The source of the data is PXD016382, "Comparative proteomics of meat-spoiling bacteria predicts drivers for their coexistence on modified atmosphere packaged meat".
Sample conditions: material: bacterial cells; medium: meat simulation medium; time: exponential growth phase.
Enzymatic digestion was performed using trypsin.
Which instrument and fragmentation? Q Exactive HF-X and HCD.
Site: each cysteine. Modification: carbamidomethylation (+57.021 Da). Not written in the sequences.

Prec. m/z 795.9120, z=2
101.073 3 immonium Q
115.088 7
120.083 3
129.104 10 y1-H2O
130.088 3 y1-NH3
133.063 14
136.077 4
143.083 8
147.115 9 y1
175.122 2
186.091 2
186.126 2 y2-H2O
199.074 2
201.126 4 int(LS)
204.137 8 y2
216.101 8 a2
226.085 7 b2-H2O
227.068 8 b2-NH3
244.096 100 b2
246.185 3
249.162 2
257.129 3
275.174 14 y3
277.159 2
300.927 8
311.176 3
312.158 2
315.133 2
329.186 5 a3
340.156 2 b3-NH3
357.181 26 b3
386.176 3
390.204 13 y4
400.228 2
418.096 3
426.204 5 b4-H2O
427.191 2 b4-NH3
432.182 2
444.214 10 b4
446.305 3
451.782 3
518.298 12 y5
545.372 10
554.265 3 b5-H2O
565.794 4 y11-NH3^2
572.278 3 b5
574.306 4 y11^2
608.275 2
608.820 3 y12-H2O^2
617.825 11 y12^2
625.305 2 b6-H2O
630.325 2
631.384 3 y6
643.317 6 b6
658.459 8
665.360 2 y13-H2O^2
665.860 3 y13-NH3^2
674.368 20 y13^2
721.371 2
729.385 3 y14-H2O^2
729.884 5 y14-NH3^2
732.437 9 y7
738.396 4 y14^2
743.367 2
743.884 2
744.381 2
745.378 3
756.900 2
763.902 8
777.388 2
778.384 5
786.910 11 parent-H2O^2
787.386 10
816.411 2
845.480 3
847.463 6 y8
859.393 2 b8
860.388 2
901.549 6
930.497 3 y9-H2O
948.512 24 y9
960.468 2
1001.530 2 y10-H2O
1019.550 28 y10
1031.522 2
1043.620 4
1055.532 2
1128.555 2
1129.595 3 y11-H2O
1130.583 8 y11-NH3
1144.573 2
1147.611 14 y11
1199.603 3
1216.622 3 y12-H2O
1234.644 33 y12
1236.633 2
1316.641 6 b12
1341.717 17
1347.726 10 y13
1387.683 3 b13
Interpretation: DQLSQATDTIKDAGK 99%
Calculated mass: 1589.7897 Da | Explained intensity: 72% | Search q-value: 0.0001 | From protein: CAP-Gly protein (RAK27_13375, A0AAW9K871) | Position in protein: 192-206 | Species: Carnobacterium maltaromaticum | Neutral mass: 1589.809 Da | Stretches of unproven order: none